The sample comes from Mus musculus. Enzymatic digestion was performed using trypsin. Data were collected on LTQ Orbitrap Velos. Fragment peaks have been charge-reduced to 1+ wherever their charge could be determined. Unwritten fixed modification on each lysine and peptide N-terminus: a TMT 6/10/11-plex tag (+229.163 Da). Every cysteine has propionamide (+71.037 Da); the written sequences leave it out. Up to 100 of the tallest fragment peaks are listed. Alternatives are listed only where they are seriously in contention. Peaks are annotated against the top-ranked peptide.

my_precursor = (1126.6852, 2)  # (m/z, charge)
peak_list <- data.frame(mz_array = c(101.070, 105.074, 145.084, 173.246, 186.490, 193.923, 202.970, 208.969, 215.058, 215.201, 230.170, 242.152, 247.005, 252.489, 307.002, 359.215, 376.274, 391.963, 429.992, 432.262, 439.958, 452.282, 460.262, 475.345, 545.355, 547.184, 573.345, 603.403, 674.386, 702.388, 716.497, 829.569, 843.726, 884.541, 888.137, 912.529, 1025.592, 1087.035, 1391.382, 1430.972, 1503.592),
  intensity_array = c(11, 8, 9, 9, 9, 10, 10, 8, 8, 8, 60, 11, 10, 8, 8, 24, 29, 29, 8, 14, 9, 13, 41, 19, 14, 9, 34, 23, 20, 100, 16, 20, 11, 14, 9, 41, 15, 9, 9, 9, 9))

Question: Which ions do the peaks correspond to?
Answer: 101.070 is Imm-Q, 230.170 is intact tag, 242.152 is IQ internal, 359.215 is b1, 376.274 is y1, 432.262 is a2, 460.262 is b2, 475.345 is y2, 545.355 is a3, 573.345 is b3, 603.403 is y3, 702.388 is b4, 716.497 is y4, 829.569 is y5, 912.529 is b6, 1025.592 is b7

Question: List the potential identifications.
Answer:
#1 ETLEPLIQAAQLLQVK [0.99]

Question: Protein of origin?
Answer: Unconventional myosin-Va (Myo5a, Q99104), residues 1740 to 1755.